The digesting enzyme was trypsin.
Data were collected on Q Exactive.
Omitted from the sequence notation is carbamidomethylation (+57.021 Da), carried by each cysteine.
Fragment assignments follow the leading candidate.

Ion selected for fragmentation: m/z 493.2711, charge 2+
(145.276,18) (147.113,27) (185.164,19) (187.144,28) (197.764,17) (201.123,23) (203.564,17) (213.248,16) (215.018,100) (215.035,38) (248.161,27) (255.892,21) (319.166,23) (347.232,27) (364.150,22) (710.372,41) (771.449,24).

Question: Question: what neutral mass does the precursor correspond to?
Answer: 984.528 Da, obtained as 2 × (m/z − 1.00728).

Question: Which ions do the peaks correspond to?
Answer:
- y1, 147.11
- y2, 248.16
- y3, 347.23
- y6, 710.37
- SFE internal, 364.15

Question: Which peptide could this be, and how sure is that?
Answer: KFSFEVTK
Confidence: near certain

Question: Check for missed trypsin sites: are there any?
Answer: 1, C-terminal to K1.